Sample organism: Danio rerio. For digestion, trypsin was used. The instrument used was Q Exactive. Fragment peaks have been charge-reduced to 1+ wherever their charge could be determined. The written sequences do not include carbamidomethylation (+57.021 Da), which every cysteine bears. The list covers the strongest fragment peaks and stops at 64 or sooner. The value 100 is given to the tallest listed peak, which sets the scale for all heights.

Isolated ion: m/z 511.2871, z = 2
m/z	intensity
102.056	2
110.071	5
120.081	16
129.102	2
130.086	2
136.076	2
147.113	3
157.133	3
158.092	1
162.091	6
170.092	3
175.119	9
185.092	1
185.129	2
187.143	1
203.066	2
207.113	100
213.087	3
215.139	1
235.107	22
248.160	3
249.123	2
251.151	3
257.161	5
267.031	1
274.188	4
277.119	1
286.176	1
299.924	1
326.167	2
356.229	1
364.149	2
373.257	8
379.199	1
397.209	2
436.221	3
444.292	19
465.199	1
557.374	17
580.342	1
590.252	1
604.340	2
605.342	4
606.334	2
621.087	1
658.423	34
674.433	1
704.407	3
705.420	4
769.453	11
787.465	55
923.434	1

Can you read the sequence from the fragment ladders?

The precursor, m/z 511.2871 with charge state 2+, has neutral mass 1020.560 Da.

y-ion ladder, read starting at the C-terminus, from H2O plus a proton (19.018):
y1 175.119: +156.101 = R
y2 274.188: +99.069 = V
y3 373.257: +99.069 = V
y4 444.292: +71.035 = A
y5 557.374: +113.082 = L/I
y6 658.423: +101.049 = T
y7 787.465: +129.042 = E
Gap between the last y ion and the whole peptide (MH+): 234.10 = possibly A + Y, or F + S, or H + P

Reading from the N-terminal end, the b series starts at a proton (1.007):
b2 235.107: +234.100 = possibly A + Y, or F + S, or H + P
b3 364.149: +129.042 = E
b4 465.199: +101.050 = T

What the steps support is (234.100 Da)ETLAVVR; they leave the rest open. Mass does not tell L from I, so L stands for either.

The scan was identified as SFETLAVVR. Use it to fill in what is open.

234.100 = SF (calculated 234.100)
Total: 1020.560 Da calculated, 1020.560 Da from the precursor.

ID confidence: 0.99
Marked peaks: 102.056: Imm-E; 120.081: Imm-F; 157.133: internal LA-28; 158.092: y1-17; 175.119: y1; 185.129: internal LA; 187.143: internal TL-28; 207.113: a2; 215.139: internal TL; 235.107: b2; 249.123: internal FE-28; 257.161: y2-17; 274.188: y2; 277.119: internal FE; 286.176: internal TLA; 356.229: y3-17; 364.149: b3; 373.257: y3; 444.292: y4; 465.199: b4; 557.374: y5; 658.423: y6; 769.453: y7-18; 787.465: y7